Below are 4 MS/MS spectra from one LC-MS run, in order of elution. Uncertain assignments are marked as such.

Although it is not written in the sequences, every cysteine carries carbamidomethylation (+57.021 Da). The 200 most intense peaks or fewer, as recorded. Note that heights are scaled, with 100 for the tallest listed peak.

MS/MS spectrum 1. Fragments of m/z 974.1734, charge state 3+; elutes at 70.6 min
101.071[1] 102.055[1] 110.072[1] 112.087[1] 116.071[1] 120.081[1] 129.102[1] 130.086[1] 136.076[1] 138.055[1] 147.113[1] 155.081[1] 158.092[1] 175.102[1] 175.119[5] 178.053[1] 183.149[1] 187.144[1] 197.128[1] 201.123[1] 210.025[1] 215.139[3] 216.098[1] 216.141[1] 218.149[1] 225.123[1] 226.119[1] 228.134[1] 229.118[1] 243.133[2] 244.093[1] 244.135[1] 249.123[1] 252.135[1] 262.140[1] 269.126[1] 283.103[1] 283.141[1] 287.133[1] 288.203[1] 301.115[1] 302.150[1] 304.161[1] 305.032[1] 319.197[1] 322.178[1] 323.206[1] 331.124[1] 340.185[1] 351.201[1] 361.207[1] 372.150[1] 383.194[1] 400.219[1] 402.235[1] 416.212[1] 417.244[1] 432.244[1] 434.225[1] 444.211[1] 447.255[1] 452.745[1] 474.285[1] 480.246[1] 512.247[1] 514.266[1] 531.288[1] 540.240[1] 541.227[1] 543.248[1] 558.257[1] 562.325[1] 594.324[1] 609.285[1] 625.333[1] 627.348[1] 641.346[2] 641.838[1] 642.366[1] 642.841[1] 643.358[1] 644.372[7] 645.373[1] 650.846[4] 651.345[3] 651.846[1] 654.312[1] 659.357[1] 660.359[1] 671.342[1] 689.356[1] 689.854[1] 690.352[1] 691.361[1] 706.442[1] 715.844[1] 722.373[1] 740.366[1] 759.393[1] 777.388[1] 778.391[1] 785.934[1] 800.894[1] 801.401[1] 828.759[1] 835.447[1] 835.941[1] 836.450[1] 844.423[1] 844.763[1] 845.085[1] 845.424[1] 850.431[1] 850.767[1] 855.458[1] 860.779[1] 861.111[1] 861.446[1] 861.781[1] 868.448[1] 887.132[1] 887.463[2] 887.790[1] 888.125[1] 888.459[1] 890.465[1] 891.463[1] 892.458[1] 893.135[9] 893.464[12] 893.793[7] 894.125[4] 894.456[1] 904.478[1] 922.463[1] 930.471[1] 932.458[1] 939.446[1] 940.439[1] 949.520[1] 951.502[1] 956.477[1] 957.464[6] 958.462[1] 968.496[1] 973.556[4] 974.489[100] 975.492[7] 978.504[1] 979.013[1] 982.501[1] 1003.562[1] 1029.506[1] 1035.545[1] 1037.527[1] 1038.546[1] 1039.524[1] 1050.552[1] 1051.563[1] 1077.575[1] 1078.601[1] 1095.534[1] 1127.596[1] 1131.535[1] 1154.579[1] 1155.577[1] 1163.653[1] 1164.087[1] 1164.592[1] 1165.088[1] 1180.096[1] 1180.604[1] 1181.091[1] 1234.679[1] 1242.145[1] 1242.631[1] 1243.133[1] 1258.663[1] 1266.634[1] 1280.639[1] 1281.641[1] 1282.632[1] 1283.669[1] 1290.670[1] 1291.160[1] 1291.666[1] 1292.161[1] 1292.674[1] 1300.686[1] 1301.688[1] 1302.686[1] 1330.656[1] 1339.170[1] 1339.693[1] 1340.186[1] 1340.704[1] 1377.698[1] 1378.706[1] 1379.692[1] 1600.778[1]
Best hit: ELPPGVEELLN(deam)KGQDPLADRGEKDTAK
Estimated probability: 0.70
Also possible: ELPPGVEELLNKGQ(deam)DPLADRGEKDTAK (prob. 0.25)
From protein: Major vault protein (MVP, Q14764); Neutral mass: 2919.498 Da
Fragment ions (top candidate): imm Q (101.071) | a1 (102.055) | imm R-NH3 (112.087) | y1-H2O (129.102) | y1-NH3 (130.086) | y1 (147.113) | y2-NH3 (201.123) | a2 (215.139) | a2 M+1 (216.141) | y2 (218.149) | b2-H2O (225.123) | b2 (243.133) | b2 M+1 (244.135) | int. PPG (252.135) | int. GQD (301.115) | y3 (319.197) | b3-H2O (322.178) | b3 (340.185) | int. PPGV (351.201) | int. PGVE (383.194) | y4-H2O (416.212) | y4 (434.225) | y8²⁺ (452.745) | int. PPGVE (480.246) | y5 (562.325) | int. PPGVEE (609.285) | y12-H2O²⁺ (641.838) | y12²⁺ (650.846) | y12²⁺ M+1 (651.345) | y12²⁺ M+2 (651.846) | b13²⁺ (689.356) | b13²⁺ M+1 (689.854) | b13²⁺ M+2 (690.352) | b7 (722.373) | y15²⁺ (800.894) | y15²⁺ M+1 (801.401) | b16-H2O²⁺ (850.431) | y24³⁺ (861.111) | y24³⁺ M+1 (861.446) | y24³⁺ M+2 (861.781) | y25³⁺ (893.464) | y25³⁺ M+1 (893.793) | y25³⁺ M+2 (894.125) | y25³⁺ M+3 (894.456) | y8 (904.478) | y17²⁺ (922.463) | b18²⁺ (951.502) | prec-NH3³⁺ (968.496) | y18²⁺ (979.013) | y19²⁺ (1035.545) | b10 (1077.575) | y21-H2O²⁺ (1155.577) | y21²⁺ (1164.592) | y21²⁺ M+1 (1165.088) | b22²⁺ (1180.096) | b22²⁺ M+1 (1180.604) | y23²⁺ (1242.631) | y23²⁺ M+1 (1243.133) | y12-NH3 (1283.669) | y12 (1300.686) | y12 M+1 (1301.688) | y12 M+2 (1302.686) | y25-H2O²⁺ (1330.656) | y25²⁺ (1339.693) | y25²⁺ M+1 (1340.186) | y15 (1600.778)

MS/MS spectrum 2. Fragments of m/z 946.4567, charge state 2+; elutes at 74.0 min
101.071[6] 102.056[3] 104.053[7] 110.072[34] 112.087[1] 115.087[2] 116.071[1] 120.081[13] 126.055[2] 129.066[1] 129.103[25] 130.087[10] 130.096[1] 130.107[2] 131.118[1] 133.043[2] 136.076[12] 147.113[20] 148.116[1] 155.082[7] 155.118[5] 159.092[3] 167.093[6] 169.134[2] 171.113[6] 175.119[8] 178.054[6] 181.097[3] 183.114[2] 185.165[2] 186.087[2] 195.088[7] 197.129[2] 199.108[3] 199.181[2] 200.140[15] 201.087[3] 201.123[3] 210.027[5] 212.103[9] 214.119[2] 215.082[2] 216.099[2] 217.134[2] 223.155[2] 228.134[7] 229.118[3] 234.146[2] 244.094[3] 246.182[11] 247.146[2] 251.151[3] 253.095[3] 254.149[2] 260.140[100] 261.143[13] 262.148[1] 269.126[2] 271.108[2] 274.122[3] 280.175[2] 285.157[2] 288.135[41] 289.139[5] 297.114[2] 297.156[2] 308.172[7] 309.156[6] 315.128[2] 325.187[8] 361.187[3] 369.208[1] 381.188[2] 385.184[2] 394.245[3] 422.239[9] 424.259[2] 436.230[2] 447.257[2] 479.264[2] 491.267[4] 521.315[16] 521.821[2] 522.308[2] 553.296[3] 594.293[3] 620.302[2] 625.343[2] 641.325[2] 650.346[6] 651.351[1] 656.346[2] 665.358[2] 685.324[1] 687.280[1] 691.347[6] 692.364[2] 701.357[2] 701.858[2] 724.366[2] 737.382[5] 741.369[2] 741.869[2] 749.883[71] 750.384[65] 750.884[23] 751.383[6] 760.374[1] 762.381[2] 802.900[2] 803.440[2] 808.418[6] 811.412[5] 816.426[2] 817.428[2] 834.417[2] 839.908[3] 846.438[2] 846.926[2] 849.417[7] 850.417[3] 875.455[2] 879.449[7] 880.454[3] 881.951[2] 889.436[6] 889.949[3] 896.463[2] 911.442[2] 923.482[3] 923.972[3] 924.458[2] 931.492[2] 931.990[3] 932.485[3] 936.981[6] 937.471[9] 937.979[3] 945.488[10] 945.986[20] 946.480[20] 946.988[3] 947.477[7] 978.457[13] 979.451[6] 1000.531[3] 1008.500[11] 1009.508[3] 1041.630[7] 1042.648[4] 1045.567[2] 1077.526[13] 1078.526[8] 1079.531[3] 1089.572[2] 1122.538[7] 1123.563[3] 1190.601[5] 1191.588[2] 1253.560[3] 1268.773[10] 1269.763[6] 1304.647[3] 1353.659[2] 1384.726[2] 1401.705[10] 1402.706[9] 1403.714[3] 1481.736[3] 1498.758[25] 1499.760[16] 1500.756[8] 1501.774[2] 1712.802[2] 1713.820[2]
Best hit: (ac)-M(ox)GFPPNIVESAAENMVK
Estimated probability: 0.90
Calculated mass: 1890.8856 Da; Intensity explained: 39%; From protein: Succinate--CoA ligase [ADP-forming] subunit beta, mitochondrial (SUCLA2, Q9P2R7); Neutral mass: 1890.899 Da
Fragment ions: imm E (102.056) | imm M (104.053) | imm F (120.081) | y1-H2O (129.103) | y1-NH3 (130.087) | y1-H2O M+1 (130.107) | y1 (147.113) | y1 M+1 (148.116) | y2 (246.182) | int. PPN (309.156) | int. AEN (315.128) | int. PNI (325.187) | int. PPNI (422.239) | int. PNIV (424.259) | y4 (491.267) | int. PNIVE (553.296) | y5 (620.302) | y6 (691.347) | y13²⁺ (701.357) | y13²⁺ M+1 (701.858) | y14-NH3²⁺ (741.369) | y14-NH3²⁺ M+1 (741.869) | y14²⁺ (749.883) | y14²⁺ M+1 (750.384) | y14²⁺ M+2 (750.884) | b7-CH4SO (751.383) | y7 (762.381) | y8 (849.417) | y8 M+1 (850.417) | y9 (978.457) | y10 (1077.526) | y10 M+1 (1078.526) | y10 M+2 (1079.531) | y11 (1190.601) | y12 (1304.647) | y13 (1401.705) | y13 M+1 (1402.706) | y13 M+2 (1403.714) | y14-NH3 (1481.736) | y14 (1498.758) | y14 M+1 (1499.760) | y14 M+2 (1500.756)

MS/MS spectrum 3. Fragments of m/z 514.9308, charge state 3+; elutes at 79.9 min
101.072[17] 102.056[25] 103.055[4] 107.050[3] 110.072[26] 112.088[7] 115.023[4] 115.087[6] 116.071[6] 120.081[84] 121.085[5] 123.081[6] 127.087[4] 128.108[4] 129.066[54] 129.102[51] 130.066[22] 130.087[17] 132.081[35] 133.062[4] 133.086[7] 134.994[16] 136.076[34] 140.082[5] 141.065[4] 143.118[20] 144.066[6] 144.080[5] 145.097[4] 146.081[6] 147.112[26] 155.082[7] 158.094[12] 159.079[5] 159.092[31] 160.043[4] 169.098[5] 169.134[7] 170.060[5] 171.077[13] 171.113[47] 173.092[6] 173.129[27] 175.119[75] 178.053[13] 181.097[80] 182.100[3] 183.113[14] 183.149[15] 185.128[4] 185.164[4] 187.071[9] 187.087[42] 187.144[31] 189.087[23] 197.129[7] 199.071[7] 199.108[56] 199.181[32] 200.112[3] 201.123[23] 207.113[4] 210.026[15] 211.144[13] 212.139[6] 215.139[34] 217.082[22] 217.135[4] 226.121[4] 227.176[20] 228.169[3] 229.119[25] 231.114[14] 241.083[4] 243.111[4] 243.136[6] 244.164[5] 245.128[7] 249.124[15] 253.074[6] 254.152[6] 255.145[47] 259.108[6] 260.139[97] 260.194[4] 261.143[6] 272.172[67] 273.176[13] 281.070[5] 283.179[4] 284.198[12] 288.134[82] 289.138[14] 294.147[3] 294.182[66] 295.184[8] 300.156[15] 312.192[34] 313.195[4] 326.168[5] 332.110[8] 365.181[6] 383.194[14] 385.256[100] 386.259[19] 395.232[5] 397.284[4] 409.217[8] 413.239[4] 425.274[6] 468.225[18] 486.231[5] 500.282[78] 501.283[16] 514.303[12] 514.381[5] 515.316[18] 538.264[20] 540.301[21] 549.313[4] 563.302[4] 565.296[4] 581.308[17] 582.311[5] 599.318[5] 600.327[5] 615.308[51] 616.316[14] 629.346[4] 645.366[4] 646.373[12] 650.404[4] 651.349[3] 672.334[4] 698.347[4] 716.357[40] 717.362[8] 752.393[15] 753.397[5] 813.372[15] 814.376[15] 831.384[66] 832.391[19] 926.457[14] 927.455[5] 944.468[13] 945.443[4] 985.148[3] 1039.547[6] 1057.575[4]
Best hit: TWPTIIDTDDLPR
Estimated probability: 0.99
Calculated mass: 1541.7726 Da; Intensity explained: 44%; From protein: Disco-interacting protein 2 homolog B (DIP2B, Q9P265); Neutral mass: 1541.771 Da
Fragment ions: imm R-NH3 (112.088) | y1-NH3 (158.094) | imm W (159.092) | y1 (175.119) | y2-NH3 (255.145) | a2 (260.139) | a2 M+1 (261.143) | y2 (272.172) | y2 M+1 (273.176) | b2 (288.134) | b2 M+1 (289.138) | int. PTI-H2O (294.182) | int. PTI-H2O M+1 (295.184) | int. PTI (312.192) | int. PTI M+1 (313.195) | int. DLP (326.168) | int. DTD (332.110) | y3 (385.256) | y3 M+1 (386.259) | int. PTII (425.274) | b4-H2O (468.225) | b4 (486.231) | y4 (500.282) | y4 M+1 (501.283) | int. PTIID (540.301) | b5-H2O (581.308) | b5-H2O M+1 (582.311) | b5 (599.318) | y5 (615.308) | y5 M+1 (616.316) | y6-H2O (698.347) | y6 (716.357) | y6 M+1 (717.362) | y7-H2O (813.372) | y7-H2O M+1 (814.376) | y7 (831.384) | y7 M+1 (832.391) | y8-H2O (926.457) | y8-H2O M+1 (927.455) | y8 (944.468) | y9-H2O (1039.547)

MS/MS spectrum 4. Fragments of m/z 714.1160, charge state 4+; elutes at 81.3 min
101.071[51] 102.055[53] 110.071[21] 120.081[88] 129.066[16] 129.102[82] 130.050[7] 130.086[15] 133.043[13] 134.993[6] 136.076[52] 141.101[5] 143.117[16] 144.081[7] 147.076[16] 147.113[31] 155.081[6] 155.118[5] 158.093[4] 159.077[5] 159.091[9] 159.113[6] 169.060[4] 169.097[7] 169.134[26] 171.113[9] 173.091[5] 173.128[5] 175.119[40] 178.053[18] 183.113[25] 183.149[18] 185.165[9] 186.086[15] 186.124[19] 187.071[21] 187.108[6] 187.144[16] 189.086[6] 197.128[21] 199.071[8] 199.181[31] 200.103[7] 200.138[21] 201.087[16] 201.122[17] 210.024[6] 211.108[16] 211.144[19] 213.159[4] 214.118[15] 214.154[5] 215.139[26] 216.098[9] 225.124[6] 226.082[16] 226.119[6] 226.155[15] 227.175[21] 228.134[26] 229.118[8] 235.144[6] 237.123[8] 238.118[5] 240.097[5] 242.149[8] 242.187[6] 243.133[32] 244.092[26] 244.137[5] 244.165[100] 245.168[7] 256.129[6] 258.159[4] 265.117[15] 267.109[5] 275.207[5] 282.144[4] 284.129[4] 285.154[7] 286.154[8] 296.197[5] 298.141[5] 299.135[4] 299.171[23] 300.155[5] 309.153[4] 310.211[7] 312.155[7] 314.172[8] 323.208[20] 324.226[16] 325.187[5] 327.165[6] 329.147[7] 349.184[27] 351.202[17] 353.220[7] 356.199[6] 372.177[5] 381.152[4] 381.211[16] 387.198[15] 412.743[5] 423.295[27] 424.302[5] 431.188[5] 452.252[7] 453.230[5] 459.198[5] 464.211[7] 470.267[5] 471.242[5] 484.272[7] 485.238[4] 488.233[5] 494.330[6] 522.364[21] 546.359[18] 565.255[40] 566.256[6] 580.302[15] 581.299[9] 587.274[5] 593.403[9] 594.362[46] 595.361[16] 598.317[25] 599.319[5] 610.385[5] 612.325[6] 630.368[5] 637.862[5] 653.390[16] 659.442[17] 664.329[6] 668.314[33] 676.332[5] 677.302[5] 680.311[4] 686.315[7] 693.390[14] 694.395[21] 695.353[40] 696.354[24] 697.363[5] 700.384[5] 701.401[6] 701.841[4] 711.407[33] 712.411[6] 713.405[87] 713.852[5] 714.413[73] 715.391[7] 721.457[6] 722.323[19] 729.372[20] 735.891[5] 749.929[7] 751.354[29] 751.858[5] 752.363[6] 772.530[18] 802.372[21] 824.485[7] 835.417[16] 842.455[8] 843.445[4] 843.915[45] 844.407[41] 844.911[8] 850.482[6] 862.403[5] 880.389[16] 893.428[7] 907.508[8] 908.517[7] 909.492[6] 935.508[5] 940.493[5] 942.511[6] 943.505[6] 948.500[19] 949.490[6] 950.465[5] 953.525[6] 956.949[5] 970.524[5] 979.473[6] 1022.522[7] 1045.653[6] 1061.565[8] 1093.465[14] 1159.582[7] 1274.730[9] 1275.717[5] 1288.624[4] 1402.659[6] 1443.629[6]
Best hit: QVAVAELLEN(deam)VGQVNEHDGGAQPGPVPK
Estimated probability: 0.80
Also possible: QVAVAELLENVGQVNEHDGGAQPGPVPK at M+1 (prob. 0.05)
From protein: Wolframin (WFS1, O76024); Neutral mass: 2852.435 Da
Fragment ions (top candidate): a1 (101.071) | imm E (102.055) | imm H (110.071) | y1-H2O (129.102) | y1-NH3 (130.086) | y1 (147.113) | int. GGA (186.086) | a2 (200.138) | b2-NH3 (211.108) | y2-H2O (226.155) | b2 (228.134) | int. AVA (242.149) | y2 (244.165) | y2 M+1 (245.168) | b3-NH3 (282.144) | int. VGQ (285.154) | b3 (299.171) | int. VAE (300.155) | int. AEL (314.172) | int. PGPV (351.202) | int. NEH (381.152) | b4-NH3 (381.211) | y12³⁺ (387.198) | b5-NH3 (452.252) | int. LLEN(deam) (471.242) | y12²⁺ (580.302) | y6 (594.362) | y6 M+1 (595.361) | b6 (598.317) | b6 M+1 (599.319) | b7-H2O (693.390) | y14²⁺ (701.841) | b7 (711.407) | b7 M+1 (712.411) | b8 (824.485) | y17²⁺ (843.915) | y9 (850.482) | y10 (907.508) | y10 M+1 (908.517) | b9-H2O (935.508) | b9 (953.525) | y11 (1022.522) | y12 (1159.582) | y13 (1288.624) | y14 (1402.659)

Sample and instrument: The sample is from Homo sapiens. Sample details: material: colon tissue; method: LC-MS/MS, Q Exactive HF. Protein cleavage by trypsin. Fragmentation: HCD.